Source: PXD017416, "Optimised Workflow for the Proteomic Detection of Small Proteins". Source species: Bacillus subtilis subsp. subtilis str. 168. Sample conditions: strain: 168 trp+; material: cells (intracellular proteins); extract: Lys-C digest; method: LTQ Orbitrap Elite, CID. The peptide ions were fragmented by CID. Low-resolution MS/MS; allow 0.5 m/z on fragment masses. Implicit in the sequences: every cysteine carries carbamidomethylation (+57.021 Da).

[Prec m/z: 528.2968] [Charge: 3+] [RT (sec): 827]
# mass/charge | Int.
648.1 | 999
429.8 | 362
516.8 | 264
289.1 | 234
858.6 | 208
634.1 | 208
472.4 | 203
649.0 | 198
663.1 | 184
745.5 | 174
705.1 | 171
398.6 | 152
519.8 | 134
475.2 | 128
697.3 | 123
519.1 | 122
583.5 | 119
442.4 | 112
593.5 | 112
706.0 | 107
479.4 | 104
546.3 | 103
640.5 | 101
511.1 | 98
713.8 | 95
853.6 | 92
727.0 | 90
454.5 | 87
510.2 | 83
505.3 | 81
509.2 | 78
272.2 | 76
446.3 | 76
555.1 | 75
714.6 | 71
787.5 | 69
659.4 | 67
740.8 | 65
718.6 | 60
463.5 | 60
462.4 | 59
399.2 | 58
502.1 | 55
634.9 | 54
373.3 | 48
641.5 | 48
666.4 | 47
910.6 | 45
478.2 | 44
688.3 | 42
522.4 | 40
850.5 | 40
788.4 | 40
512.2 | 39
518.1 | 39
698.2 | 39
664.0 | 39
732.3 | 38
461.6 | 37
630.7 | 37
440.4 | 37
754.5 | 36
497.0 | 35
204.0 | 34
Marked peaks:
ion	m/z
y2	289.1
y4	475.2
y5	546.3
y6	659.4
y7	787.5
y8(2+)	472.4
y10(2+)	593.5
b5	640.5
b6(2+)	398.6
b10(2+)	583.5
b11(2+)	648.1
b12(2+)	705.1
y2-NH3	272.2
b5+i	641.5
y7+i	788.4
Peptide matches:
  LQRIERQLAGENR: high, 99%
Chemical formula: C65H115N25O21
Share of listed intensity explained: 38%
Backbone bonds with an ion: 9 of 12
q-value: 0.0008
Protein match: ATP synthase subunit delta (atpH, P37811)
Position in protein: 169-181
Precursor neutral mass: 1581.869 Da